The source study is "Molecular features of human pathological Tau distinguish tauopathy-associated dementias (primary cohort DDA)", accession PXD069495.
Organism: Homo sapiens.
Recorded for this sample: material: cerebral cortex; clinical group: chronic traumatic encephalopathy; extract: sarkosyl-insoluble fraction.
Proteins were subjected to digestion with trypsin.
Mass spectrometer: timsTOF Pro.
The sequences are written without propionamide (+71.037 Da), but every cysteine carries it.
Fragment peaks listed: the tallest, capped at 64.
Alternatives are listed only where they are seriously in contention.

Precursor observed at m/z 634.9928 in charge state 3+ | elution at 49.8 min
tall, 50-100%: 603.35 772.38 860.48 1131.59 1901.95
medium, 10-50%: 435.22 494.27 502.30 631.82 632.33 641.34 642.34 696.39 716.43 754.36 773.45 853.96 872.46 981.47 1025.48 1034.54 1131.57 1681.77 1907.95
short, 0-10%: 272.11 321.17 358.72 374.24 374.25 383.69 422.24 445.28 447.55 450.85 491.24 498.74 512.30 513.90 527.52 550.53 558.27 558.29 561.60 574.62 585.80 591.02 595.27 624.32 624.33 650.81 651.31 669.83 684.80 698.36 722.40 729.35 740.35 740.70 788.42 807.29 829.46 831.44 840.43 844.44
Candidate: KDIHFMPCSGLTGANLK (weak, 60%); alternatively KDIHFMPCSGLTGANIK (weak, 40%)
Leucine and isoleucine cannot be told apart here.
Precursor neutral mass: 1901.957 Da
Fragment assignments, assuming the first:
mz,ion
321.17,b5++
358.72,y7++
374.24,y3+
435.22,b7++
445.28,y4+
494.27,b4+
502.30,y5+
603.35,y6+
624.32,b5-NH3+
631.82,y12++
632.33,y12++ isotope
641.34,b5+
650.81,b11++
716.43,y7+
754.36,b6-H2O+
772.38,b6+
773.45,y8+
860.48,y9+
1025.48,b8-H2O+
1034.54,y10+
1131.59,y11+